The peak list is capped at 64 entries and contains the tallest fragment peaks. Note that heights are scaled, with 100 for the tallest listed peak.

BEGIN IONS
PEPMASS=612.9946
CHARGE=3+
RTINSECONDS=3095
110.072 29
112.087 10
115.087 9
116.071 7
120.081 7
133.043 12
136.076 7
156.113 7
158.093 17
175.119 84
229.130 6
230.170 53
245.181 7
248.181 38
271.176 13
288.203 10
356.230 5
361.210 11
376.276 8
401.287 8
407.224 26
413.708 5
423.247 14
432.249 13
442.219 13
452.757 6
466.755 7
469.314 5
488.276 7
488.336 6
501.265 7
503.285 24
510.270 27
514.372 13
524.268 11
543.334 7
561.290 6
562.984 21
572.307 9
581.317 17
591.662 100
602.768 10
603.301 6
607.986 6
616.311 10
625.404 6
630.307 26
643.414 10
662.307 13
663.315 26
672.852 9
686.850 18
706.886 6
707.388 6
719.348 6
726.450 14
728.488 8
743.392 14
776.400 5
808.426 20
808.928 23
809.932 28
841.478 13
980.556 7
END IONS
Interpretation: (tmt)-MAAC(cam)LRDM(ox)EIILR, 99%
Elemental formula: C74[13C]4H138N21[15N]O22S3
Explained intensity: 49%
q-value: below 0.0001
Neutral mass: 1835.962 Da
Order not fixed by the main ion series: none
Fragment annotation: 112.09 -> imm. R-NH3, 133.04 -> imm. C(cam), 158.09 -> y1-NH3, 175.12 -> y1, 230.17 -> intact tag, 271.18 -> y2-NH3, 288.20 -> y2, 361.21 -> b1, 401.29 -> y3, 432.25 -> b2, 466.76 -> b6^2, 501.27 -> internal AC(cam)LR, 503.29 -> b3, 514.37 -> y4, 524.27 -> b7^2, 591.66 -> parent-CH4SO^3, 625.40 -> y5-H2O, 643.41 -> y5, 662.31 -> b9^2, 663.32 -> b4, 726.45 -> y6-CH4SO, 776.40 -> b5, 841.48 -> y7-CH4SO

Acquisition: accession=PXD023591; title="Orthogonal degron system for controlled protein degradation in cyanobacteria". Taxonomy: Synechococcus elongatus PCC 7942 = FACHB-805. Recorded for this sample: strain: PCC 7942; method: TMT labelling, nanoLC-MS/MS Q Exactive HF-X, HCD DDA; mixed conditions: uninduced, 2 h induced, 4 h induced degron system (3 replicates each). Protease: trypsin.